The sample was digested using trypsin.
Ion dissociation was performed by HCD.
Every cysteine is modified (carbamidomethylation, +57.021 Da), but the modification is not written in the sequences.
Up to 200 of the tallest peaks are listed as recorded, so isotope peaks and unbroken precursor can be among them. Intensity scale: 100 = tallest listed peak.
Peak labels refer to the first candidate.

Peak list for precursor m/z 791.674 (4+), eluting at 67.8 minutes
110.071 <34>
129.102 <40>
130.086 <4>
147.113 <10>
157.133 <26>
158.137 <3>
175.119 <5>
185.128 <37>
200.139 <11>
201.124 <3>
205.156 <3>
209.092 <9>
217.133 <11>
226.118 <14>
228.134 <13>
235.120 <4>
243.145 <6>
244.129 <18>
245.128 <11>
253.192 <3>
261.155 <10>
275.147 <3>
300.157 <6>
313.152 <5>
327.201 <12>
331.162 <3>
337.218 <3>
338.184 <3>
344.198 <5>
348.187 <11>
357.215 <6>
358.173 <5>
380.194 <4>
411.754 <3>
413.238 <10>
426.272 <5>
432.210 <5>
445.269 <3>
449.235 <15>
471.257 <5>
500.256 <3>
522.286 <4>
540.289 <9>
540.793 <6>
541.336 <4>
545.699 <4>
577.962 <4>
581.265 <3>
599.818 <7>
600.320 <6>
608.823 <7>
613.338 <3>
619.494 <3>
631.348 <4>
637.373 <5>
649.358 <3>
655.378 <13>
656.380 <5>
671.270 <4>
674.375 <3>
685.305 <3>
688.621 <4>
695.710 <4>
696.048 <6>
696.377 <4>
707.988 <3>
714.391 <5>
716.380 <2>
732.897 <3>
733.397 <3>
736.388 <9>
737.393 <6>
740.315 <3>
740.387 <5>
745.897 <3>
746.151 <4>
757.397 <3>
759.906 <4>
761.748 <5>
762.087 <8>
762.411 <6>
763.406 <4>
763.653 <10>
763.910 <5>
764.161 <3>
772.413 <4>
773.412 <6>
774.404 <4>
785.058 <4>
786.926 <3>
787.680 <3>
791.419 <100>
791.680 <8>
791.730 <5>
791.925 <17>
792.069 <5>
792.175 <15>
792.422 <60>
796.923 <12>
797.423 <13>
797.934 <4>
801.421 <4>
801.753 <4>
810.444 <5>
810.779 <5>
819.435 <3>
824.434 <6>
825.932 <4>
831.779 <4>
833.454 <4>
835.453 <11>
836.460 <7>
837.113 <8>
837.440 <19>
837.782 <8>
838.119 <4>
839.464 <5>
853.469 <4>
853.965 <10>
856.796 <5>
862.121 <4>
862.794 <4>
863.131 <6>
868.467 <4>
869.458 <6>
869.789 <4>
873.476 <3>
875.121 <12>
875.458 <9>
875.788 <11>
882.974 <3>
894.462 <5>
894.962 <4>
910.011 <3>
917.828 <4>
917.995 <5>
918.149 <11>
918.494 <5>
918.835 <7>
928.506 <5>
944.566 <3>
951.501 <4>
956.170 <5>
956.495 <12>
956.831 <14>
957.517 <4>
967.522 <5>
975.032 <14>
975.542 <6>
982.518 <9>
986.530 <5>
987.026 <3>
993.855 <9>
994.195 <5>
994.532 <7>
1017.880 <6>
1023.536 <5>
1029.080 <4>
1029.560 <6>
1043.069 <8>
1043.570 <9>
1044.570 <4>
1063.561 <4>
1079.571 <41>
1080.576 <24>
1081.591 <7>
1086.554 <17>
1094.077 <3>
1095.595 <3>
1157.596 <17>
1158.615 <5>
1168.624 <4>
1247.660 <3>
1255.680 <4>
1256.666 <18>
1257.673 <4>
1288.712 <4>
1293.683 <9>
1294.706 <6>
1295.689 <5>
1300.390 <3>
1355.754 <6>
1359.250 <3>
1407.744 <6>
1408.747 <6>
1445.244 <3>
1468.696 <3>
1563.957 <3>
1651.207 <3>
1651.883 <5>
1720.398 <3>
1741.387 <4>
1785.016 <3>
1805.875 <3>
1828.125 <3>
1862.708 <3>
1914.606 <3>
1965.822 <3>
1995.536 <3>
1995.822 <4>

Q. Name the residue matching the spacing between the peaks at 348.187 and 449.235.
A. Measured gap 101.048 versus residue mass 101.048: a match to threonine (T).

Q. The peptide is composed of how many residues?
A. 29 residues.

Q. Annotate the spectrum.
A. 110.07 H immonium, 129.10 y1-H2O, 130.09 y1-NH3, 147.11 y1, 157.13 a2, 158.14 a2 isotope, 185.13 b2, 201.12 internal SI, 217.13 internal PF-CO, 235.12 internal HP, 243.15 y2-H2O, 244.13 y2-NH3, 245.13 internal PF, 261.16 y2, 300.16 internal ALD, 331.16 y3-NH3, 344.20 internal PFV, 348.19 y3, 357.22 internal LDK, 358.17 internal DKN, 380.19 internal LEH, 413.24 b4, 426.27 internal AQLL, 432.21 y4-NH3, 449.24 y4, 471.26 internal LDKN, 540.29 y10 2+, 540.79 y10 2+ isotope, 541.34 b5, 599.82 y11-H2O 2+, 600.32 y11-H2O 2+ isotope, 608.82 y11 2+, 631.35 y6-H2O, 637.37 b6-H2O, 649.36 y6, 655.38 b6, 656.38 b6 isotope, 695.71 b19 3+, 696.05 b19 3+ isotope, 696.38 b19 3+ 2nd isotope, 732.90 b14 2+, 733.40 b14 2+ isotope, 736.39 y7, 737.39 y7 isotope, 761.75 y21 3+, 762.09 y21 3+ isotope, 763.41 y28 4+, 763.65 y28 4+ isotope, 763.91 y28 4+ 2nd isotope, 764.16 y28 4+ 3rd isotope, 791.68 parent 4+, 791.93 parent 4+ isotope, 792.18 parent 4+ 2nd isotope, 796.92 b15 2+, 797.42 b15 2+ isotope, 835.45 y8, 836.46 y8 isotope, 837.11 y23 3+, 853.47 b16 2+, 875.12 y24 3+, 875.46 y24 3+ isotope, 875.79 y24 3+ 2nd isotope, 910.01 b17 2+, 917.83 y25 3+, 956.17 y26 3+, 956.50 y18-NH3 2+, 982.52 b9, 993.86 y27 3+, 994.20 y27 3+ isotope, 994.53 y27 3+ 2nd isotope, 1043.07 b19 2+, 1043.57 b19 2+ isotope, 1079.57 y10, 1080.58 y10 isotope

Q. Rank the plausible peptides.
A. {"IALDKNPETRPSAAQLLEHPFVSSITSNK": "99%"}